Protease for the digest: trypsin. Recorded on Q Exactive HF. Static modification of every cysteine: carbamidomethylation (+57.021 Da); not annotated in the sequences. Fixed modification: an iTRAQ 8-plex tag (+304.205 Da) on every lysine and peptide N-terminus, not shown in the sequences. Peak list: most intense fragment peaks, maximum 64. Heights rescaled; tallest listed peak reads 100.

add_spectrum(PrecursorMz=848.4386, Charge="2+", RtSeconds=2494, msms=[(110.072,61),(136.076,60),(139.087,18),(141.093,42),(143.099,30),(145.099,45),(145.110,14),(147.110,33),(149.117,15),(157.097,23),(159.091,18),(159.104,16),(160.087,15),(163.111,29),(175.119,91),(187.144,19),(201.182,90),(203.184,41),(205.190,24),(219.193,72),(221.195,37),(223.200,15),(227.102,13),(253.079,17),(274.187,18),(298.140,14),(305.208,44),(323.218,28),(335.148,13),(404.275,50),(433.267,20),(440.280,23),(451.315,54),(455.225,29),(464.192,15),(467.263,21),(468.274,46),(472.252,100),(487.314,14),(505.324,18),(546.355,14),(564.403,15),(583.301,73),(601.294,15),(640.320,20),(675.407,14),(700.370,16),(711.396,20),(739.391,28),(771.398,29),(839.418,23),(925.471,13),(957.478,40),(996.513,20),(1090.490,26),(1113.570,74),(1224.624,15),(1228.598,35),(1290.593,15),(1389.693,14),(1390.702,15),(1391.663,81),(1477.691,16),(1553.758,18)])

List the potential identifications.
YDGVWAVEPAER - 99%

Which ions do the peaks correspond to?
  472.252 y4
  175.119 y1
  1113.570 y10
  583.301 b2
  136.076 immonium Y
  468.274 b1
  957.478 y8
  1228.598 y11
  455.225 y4-NH3
  771.398 y7
  739.391 b4
  440.280 a1
  640.320 b3
  996.513 b6
  711.396 a4
  159.091 immonium W
  700.370 y6
  1224.624 b8
  601.294 y5
  298.140 int. EPA
  925.471 b5

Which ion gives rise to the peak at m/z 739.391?
m/z 739.391 corresponds to b4, i.e. the first 4 residues (YDGV), charge 1+.

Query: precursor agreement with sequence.
Taking 848.4358 as the calculated m/z, the error equals +3.3 ppm.

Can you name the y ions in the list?
y1, y4, y5, y6, y7, y8, y10 and y11.

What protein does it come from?
Calnexin (C7M84_003679, A0A423UBJ2), residues 95 to 106.